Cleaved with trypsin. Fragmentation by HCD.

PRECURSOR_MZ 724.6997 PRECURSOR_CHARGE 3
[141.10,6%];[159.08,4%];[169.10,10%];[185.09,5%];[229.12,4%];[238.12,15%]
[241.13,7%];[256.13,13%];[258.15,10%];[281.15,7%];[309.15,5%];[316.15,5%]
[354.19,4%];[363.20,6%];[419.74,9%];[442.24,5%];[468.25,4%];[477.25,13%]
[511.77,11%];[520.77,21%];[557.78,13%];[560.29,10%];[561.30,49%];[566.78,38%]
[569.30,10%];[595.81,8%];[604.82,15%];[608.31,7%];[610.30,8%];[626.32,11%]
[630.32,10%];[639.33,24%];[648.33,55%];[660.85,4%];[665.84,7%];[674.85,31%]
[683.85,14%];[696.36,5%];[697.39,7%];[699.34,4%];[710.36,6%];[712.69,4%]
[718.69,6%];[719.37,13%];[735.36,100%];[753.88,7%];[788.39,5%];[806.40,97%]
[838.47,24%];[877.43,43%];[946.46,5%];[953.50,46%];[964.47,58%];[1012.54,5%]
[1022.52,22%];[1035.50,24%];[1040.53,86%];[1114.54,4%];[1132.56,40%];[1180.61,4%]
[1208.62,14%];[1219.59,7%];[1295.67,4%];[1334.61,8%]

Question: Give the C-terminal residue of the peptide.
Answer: Arginine (R).

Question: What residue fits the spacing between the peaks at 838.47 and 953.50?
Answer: A difference of 115.03 is observed; it matches aspartate (D), residue mass 115.03.

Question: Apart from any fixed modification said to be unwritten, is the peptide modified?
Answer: The answer is no.

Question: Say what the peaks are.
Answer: [(363.20, "y3"), (561.30, "y5"), (281.15, "y5++"), (648.33, "y6"), (735.36, "y7"), (806.40, "y8"), (877.43, "y9"), (964.47, "y10"), (1035.50, "y11"), (1132.56, "y12"), (566.78, "y12++"), (1219.59, "y13"), (610.30, "y13++"), (1334.61, "y14"), (258.15, "b2"), (442.24, "b4"), (626.32, "b6"), (838.47, "b8"), (419.74, "b8++"), (953.50, "b9"), (477.25, "b9++"), (1040.53, "b10"), (520.77, "b10++"), (569.30, "b11++"), (1208.62, "b12"), (604.82, "b12++"), (1295.67, "b13"), (683.85, "b14++"), (719.37, "b15++"), (630.32, "y6-H2O"), (788.39, "y8-H2O"), (946.46, "y10-H2O"), (1114.54, "y12-H2O"), (557.78, "y12-H2O++"), (241.13, "b2-NH3"), (608.31, "b6-H2O"), (354.19, "b7-H2O++"), (468.25, "b9-H2O++"), (1022.52, "b10-H2O"), (511.77, "b10-H2O++"), (560.29, "b11-H2O++"), (595.81, "b12-H2O++"), (639.33, "b13-H2O++"), (674.85, "b14-H2O++"), (710.36, "b15-H2O++"), (753.88, "b16-H2O++"), (1012.54, "a10"), (718.69, "precursor-H2O+++"), (141.10, "int PA-CO"), (159.08, "int AS"), (169.10, "int PA"), (185.09, "int PS"), (229.12, "int LD"), (238.12, "int SPA-H2O"), (256.13, "int SPA"), (316.15, "int LDS")]

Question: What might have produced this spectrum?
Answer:
1. TRPSPSVLDSPASAASSPTTSR	0.99

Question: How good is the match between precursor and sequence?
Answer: Compared with the calculated m/z (724.7012), the error amounts to -2.1 ppm.

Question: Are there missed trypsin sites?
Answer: It has none.

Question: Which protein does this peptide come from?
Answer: Uncharacterized protein (FGENESH: predicted gene_2.365, A0A0K3C9Z1, Rhodotorula toruloides), residues 324 to 345.

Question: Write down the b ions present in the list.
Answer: b2, b4, b6, b8, b9, b10, b11, b12, b13, b14 and b15.